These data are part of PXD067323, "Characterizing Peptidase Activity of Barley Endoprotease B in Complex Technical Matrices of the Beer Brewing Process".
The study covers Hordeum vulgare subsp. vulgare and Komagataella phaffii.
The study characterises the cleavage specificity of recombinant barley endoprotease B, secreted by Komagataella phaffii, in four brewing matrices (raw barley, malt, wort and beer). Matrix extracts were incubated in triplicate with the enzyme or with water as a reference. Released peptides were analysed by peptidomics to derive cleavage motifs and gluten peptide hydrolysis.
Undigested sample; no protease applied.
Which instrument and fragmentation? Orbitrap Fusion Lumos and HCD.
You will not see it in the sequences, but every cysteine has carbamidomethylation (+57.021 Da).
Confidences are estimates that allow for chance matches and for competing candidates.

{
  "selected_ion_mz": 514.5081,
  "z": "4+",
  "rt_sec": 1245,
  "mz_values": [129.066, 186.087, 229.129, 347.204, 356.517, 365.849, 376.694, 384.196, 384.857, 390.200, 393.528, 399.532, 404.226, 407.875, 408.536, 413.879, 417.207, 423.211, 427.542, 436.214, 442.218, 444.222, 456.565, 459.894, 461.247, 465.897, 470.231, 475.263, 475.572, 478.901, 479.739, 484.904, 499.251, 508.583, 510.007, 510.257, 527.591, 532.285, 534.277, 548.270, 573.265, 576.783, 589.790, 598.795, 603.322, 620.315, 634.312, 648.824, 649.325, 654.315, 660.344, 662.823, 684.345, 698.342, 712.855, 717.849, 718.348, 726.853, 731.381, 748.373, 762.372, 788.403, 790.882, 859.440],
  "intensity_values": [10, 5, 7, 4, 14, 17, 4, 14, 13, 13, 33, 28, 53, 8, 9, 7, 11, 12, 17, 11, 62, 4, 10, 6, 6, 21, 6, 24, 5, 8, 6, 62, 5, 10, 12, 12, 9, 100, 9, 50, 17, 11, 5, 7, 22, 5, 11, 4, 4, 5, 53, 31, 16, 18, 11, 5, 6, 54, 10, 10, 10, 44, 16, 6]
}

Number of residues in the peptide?
22 amino acid residues.

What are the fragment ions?
129.066  int AG
186.087  int GAG
229.129  y(2)-17
347.204  y(3)
365.849  b(10)(3+)
399.532  b(11)(3+)
404.226  y(4)
423.211  b(12)(3+)
442.218  b(13)(3+)
444.222  b(4)
465.897  b(14)(3+)
475.263  y(5)
479.739  b(9)(2+)
484.904  b(15)(3+)
508.583  b(16)(3+)
510.007  p-18(4+)
510.257  p-17(4+)
527.591  b(17)(3+)
532.285  y(6)
548.270  b(10)(2+)
573.265  b(5)
589.790  b(11)-18(2+)
598.795  b(11)(2+)
603.322  y(7)
634.312  b(12)(2+)
654.315  b(13)-17(2+)
660.344  y(8)
662.823  b(13)(2+)
698.342  b(14)(2+)
717.849  b(15)-18(2+)
718.348  b(15)-18(2+) iso1
726.853  b(15)(2+)
731.381  y(9)
762.372  b(16)(2+)
788.403  y(10)
790.882  b(17)(2+)
859.440  y(11)

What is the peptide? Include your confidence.
SRAEETRAGHTAGAGAGAGTRA, probability 99%

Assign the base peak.
For m/z 532.285, the assignment is y(6): the last 6 residues (GAGTRA), charge 1+.

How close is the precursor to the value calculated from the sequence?
Calculation gives m/z 514.5073, hence an error of +1.5 ppm.

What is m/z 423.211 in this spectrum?
Ion: b(12)(3+). m/z: 423.211. Corresponds to the first 12 residues (SRAEETRAGHTA), charge 3+.

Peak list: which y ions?
y3, y4, y5, y6, y7, y8, y9, y10 and y11.